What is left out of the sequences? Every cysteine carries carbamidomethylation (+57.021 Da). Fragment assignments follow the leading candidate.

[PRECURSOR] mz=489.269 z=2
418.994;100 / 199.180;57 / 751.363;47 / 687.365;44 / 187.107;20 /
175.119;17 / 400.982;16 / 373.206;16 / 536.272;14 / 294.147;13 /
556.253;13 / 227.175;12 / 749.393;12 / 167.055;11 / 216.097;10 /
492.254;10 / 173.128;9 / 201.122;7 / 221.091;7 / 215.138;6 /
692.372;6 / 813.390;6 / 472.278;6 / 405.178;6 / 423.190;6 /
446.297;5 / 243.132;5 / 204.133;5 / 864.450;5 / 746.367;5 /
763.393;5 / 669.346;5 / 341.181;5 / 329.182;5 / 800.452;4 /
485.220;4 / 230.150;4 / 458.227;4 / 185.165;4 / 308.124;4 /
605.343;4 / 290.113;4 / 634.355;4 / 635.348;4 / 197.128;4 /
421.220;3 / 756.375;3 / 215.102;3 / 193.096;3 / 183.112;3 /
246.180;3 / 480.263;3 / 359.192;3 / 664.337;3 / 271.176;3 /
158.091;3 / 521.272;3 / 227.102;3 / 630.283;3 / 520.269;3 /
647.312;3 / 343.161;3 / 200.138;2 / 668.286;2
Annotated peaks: 294.147 -> y2 +M(ox)K, 423.190 -> y3 +E, 536.272 -> y4 +I, 664.337 -> y5 +Q, 751.363 -> y6 +S, 864.450 -> y7 +I, 227.175 -> b2 +LI, 230.150 -> y2-CH4SO, 359.192 -> y3-CH4SO, 405.178 -> y3-H2O, 472.278 -> y4-CH4SO, 687.365 -> y6-CH4SO, 800.452 -> y7-CH4SO, 199.180 -> a2, 480.263 -> parent-H2O++, 329.182 -> int. ISQ
ID: LISQIEM(ox)K
Assignment confidence: firm, 99%
Other candidates: nothing close
Molecular formula: C42H76N10O14S; Bonds covered: 6 of 7; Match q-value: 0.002; Residues whose order the peaks leave open: M7-K8

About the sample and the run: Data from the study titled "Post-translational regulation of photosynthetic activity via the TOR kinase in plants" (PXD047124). This sample is of Nicotiana benthamiana origin. Sample details: material: leaf; treatment: biotin labelling; time: 2 h; extract: streptavidin enrichment of biotinylated proteins. Protease used: trypsin. Recorded with HCD fragmentation (instrument: Q Exactive).